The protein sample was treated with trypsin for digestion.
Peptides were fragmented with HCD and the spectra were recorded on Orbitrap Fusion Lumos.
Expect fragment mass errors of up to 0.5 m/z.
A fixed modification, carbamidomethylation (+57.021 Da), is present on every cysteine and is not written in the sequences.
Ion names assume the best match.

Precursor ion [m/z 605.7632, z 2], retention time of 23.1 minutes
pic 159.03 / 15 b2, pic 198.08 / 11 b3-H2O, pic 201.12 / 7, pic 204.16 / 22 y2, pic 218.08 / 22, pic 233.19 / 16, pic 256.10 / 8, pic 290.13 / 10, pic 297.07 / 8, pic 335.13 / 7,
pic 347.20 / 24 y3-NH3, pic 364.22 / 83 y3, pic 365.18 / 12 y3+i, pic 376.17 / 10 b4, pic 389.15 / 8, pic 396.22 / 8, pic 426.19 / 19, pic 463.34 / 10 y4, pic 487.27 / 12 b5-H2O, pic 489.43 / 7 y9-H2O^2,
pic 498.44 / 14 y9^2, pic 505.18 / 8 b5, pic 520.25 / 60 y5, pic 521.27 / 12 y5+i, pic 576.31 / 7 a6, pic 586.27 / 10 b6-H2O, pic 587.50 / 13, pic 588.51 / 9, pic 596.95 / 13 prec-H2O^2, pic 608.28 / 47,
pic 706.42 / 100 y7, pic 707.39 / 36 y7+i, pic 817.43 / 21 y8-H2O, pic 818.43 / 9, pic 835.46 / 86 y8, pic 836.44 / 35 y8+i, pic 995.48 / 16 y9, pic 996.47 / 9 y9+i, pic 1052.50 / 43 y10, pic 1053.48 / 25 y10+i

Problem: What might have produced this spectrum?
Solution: GTGCEVSGVCGK
Estimated probability: 99%

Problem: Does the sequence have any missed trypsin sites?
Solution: No, none.

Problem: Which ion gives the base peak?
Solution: The peak at m/z 706.42 is the ion y7, which here means the last 7 residues (VSGVCGK), charge 1+.